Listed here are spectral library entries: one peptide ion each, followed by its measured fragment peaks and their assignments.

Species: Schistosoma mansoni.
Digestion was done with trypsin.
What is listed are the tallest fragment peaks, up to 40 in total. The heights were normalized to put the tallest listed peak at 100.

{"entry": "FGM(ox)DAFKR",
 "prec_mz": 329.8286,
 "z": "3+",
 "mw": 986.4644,
 "mzs": [69.068, 72.081, 74.061, 84.045, 84.081, 86.097, 88.040, 98.984, 110.071, 112.087, 113.071, 120.081, 124.039, 129.102, 130.086, 136.075, 139.123, 141.065, 147.112, 173.128, 174.992, 175.119, 176.988, 187.144, 199.168, 201.123, 223.063, 225.184, 227.175, 234.144, 249.159, 276.166, 283.143, 288.202, 315.176, 450.282, 521.319, 612.287, 636.344, 776.402],
 "intensities": [6, 42, 6, 7, 25, 76, 5, 52, 11, 5, 5, 100, 7, 27, 16, 18, 15, 5, 21, 5, 7, 25, 5, 6, 26, 19, 4, 6, 5, 17, 5, 19, 5, 7, 5, 5, 5, 6, 9, 7],
 "ann": ["", "", "", "", "immonium K-NH3", "", "immonium D", "", "", "immonium R-NH3", "", "immonium F", "", "", "", "", "", "", "", "", "", "y1+", "", "", "", "", "", "", "", "", "", "", "", "", "", "y3+", "y4+", "", "y5+", "y7-CH4SO+"]}
Reliability: 0.99